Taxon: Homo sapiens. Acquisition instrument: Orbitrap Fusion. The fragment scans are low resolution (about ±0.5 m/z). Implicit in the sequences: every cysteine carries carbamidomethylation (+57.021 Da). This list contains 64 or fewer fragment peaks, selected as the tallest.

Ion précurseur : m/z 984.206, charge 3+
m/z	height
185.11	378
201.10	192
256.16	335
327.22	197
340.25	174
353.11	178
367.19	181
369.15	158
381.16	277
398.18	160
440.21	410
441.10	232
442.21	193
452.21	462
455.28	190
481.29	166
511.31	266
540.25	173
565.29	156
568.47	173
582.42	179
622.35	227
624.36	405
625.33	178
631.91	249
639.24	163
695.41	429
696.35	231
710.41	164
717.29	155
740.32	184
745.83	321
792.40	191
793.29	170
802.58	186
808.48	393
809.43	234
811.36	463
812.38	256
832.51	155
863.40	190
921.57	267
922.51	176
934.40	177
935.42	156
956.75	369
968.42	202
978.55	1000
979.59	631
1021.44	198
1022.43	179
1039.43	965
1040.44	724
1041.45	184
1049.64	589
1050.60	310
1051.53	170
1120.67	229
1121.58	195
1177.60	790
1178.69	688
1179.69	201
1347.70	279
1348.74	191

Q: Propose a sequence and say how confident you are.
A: VEPGGGAAEEAAPPWALGLGAAGLLALAALAR(+10.01), 99%

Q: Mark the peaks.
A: y1 (185.11), a2 (201.10), y2 (256.16), y3 (369.15), y4 or b5 (440.21), y5 (511.31), a7 (540.25), y6 (624.36), y6 M+1 (625.33), b8 (639.24), y7 (695.41), y7 M+1 (696.35), b15++ (710.41), a9 (740.32), b16++ (745.83), b17++ (802.58), y8 (808.48), y8 M+1 (809.43), y9 (921.57), y9 M+1 (922.51), y20++ (956.75), b11 (968.42), y10 (978.55), y10 M+1 (979.59), b12-H2O (1021.44), b12 (1039.43), b12 M+1 (1040.44), y11 (1049.64), y11 M+1 (1050.60), y12 (1120.67), y12 M+1 (1121.58), y13 (1177.60), y13 M+1 (1178.69), y15 (1347.70), y15 M+1 (1348.74)

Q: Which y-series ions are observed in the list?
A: y1, y2, y3, y5, y6, y7, y8, y9, y10, y11, y12, y13, y15 and y20.

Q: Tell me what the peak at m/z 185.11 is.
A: m/z 185.11 is labelled y1, which refers to the last residue (R), charge 1+.

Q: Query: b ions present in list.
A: b8, b11, b12, b15, b16 and b17.

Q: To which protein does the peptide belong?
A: Metal transporter CNNM3 (CNNM3, Q8NE01), residues 121 to 152.